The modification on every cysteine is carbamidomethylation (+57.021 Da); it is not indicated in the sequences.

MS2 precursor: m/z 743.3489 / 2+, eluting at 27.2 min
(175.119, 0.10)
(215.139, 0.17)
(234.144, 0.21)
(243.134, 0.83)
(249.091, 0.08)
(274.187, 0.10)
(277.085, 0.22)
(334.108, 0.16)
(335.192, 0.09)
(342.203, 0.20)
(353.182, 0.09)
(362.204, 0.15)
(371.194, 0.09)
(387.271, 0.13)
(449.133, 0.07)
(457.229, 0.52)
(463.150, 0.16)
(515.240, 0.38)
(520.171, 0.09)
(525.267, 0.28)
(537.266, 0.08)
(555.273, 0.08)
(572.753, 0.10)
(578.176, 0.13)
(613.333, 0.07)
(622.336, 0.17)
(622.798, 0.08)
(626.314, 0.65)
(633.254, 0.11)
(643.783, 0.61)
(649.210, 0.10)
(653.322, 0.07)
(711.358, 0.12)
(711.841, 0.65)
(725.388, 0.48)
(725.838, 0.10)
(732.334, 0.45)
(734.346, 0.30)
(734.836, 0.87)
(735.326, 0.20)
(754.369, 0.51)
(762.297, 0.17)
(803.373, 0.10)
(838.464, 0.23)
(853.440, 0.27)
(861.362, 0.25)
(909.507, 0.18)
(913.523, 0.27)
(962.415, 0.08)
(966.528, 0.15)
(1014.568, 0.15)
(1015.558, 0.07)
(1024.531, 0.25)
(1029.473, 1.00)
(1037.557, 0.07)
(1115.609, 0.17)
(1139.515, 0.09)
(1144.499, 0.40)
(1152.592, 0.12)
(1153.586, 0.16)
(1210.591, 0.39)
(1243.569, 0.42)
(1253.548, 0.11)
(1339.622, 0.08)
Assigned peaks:
| m/z | ion |
|---|---|
| 732.334 | y6 |
| 803.373 | y7 |
| 1029.473 | y9 |
| 515.240 | y9^2 |
| 1144.499 | y10 |
| 572.753 | y10^2 |
| 1243.569 | y11 |
| 243.134 | b2 |
| 342.203 | b3 |
| 457.229 | b4 |
| 215.139 | a2 |
| 734.346 | parent-H2O^2 |
| 734.836 | parent-NH3^2 |
Potential peptides:
1. IEVDPEAPTEEEK	0.90
Modifications: none
Elemental formula: C63H100N14O27
Monoisotopic mass: 1484.6882 Da
Share of listed intensity explained: 38%
Backbone bonds with an ion: 5 of 12
Order not fixed by the main ion series: I1-E2, P5-E6, P8-K13

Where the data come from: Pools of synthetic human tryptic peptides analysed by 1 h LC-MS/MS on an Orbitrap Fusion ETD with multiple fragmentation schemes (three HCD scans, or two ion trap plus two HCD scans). Sample conditions: run type: standard. How were the ions fragmented? By HCD. Origin: chemical peptide synthesis.